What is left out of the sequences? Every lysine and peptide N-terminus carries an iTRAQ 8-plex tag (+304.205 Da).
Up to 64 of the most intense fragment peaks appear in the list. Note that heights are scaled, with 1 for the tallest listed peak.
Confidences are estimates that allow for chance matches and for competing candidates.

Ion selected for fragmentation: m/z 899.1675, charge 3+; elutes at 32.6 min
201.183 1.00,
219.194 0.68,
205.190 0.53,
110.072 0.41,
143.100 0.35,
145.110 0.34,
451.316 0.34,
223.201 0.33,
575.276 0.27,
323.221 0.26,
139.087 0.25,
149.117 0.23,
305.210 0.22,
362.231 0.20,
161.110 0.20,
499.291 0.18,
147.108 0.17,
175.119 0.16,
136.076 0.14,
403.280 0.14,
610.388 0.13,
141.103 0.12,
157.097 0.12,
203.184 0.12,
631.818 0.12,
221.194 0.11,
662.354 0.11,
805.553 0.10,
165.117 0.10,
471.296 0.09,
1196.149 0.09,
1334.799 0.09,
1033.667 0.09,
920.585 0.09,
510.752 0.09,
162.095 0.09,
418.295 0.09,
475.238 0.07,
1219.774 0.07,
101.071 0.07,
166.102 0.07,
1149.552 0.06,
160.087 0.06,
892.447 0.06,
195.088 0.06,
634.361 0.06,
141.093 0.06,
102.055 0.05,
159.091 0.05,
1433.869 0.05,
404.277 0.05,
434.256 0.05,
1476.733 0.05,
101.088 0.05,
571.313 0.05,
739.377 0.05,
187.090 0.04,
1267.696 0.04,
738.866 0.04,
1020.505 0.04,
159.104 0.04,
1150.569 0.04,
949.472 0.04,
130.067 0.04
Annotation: y1 451.32 | y4 805.55 | y4^2+ 403.28 | y5 920.59 | y6 1033.67 | y8 1219.77 | y8^2+ 610.39 | y9 1334.80 | y10 1433.87 | b1 362.23 | b2 499.29 | b3 662.35 | b5 892.45 | b6 949.47 | b6^2+ 475.24 | b7 1020.51 | b7^2+ 510.75 | b8 1149.55 | b8^2+ 575.28 | b9^2+ 631.82 | b11 1476.73 | b11^2+ 738.87 | a2 471.30 | a3 634.36 | immonium E 102.06 | immonium H 110.07 | immonium Y 136.08 | intact tag 305.21
Likeliest peptide: GHYTEGAELVDSVLDVVRK
Reliability: firm, 99%
PTMs: only the fixed ones; Molecular formula: C105[13C]14H195N31[15N]2O37; Monoisotopic mass: 2694.4802 Da; Precursor error: +0.2 ppm; Share of listed intensity explained: 36%; Cleavages seen: 14 of 18; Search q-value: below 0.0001; Neutral mass: 2694.481 Da; Order not fixed by the main ion series: T4-E5, S12-V13, V16-R18

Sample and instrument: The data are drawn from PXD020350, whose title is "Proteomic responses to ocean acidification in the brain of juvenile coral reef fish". The biological source of the sample is Acanthochromis polyacanthus. Proteins were subjected to digestion with trypsin. Acquisition was done on Q Exactive HF.